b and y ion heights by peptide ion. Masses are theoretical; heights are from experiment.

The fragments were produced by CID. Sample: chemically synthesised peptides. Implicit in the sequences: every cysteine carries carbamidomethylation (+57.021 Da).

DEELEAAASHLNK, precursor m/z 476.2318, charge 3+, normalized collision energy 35
147.113 2 y1
187.624 2 y3^2
245.077 15 b2
261.156 1 y2
299.669 1 y5^2
335.188 2 y6^2
370.706 3 y7^2
374.240 8 y3
406.225 10 y8^2
487.203 3 b4
511.299 2 y4
527.288 25 y10^2
583.770 12 b11^2
591.809 100 y11^2
598.331 3 y5
616.246 13 b5
640.791 4 b12^2
656.331 4 y12^2
669.368 2 y6
740.405 2 y7
811.442 2 y8

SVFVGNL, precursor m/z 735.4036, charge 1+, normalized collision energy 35
246.145 2 y2
303.166 6 y3
334.176 28 b3
402.235 39 y4
433.245 34 b4
490.266 24 b5
549.303 100 y5
604.309 47 b6
648.372 7 y6

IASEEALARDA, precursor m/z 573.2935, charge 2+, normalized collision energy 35
185.128 7 b2
205.082 14 y2
272.160 4 b3
361.183 30 y3
373.196 3 y7^2
401.203 4 b4
432.220 47 y4
437.717 3 y8^2
471.256 57 b9^2
481.233 12 y9^2
516.751 16 y10^2
528.770 100 b10^2
530.246 10 b5
545.304 31 y5
601.283 14 b6
616.341 26 y6
714.367 19 b7
745.384 20 y7
785.404 22 b8
874.427 7 y8
941.505 57 b9
961.458 40 y9
1032.496 5 y10

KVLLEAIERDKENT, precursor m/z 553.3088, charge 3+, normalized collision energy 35
171.131 2 b3^2
227.673 3 b4^2
228.171 3 b2
234.108 2 y2
327.713 4 b6^2
341.255 4 b3
363.151 3 y3
381.691 4 y6^2
384.255 2 b7^2
446.212 2 y7^2
448.776 4 b8^2
454.339 6 b4
491.246 8 y4
502.754 9 y8^2
526.827 27 b9^2
538.273 11 y9^2
583.381 6 b5
584.340 7 b10^2
602.794 14 y10^2
606.273 6 y5
648.388 13 b11^2
654.419 8 b6
659.336 33 y11^2
712.909 11 b12^2
715.878 95 y12^2
762.374 7 y6
765.412 100 y13^2
767.503 3 b7
769.930 31 b13^2
891.417 3 y7
896.545 1 b8
1004.501 2 y8
1075.538 2 y9
1167.673 2 b10

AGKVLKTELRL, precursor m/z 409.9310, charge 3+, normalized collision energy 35
129.066 33 b2
201.147 5 y3^2
257.161 12 b3
288.203 19 y2
299.208 14 b6^2
316.192 33 y5^2
349.732 26 b7^2
356.229 45 b4
380.240 69 y6^2
401.287 100 y3
436.782 38 y7^2
469.313 64 b5
470.795 24 b9^2
486.316 74 y8^2
530.330 71 y4
548.846 7 b10^2
550.364 40 y9^2
578.874 31 y10^2
597.408 64 b6
631.377 55 y5
759.472 7 y6

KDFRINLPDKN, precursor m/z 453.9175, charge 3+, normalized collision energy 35
133.061 3 y1
244.129 5 b2
261.156 3 y2
376.183 8 y3
444.259 24 b7^2
473.235 13 y4
485.277 5 y8^2
550.298 21 b9^2
558.812 21 y9^2
614.346 29 b10^2
616.325 100 y10^2
887.510 3 b7
1099.589 3 b9

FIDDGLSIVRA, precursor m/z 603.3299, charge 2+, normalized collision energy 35
246.156 6 y2
261.160 17 b2
345.224 12 y3
376.187 7 b3
458.309 11 y4
473.254 7 y9^2
491.214 10 b4
529.796 8 y10^2
545.341 40 y5
548.235 6 b5
558.806 29 b10^2
658.425 6 y6
661.319 13 b6
715.446 16 y7
748.351 4 b7
830.473 14 y8
861.435 4 b8
945.500 100 y9
960.504 5 b9
1058.584 1 y10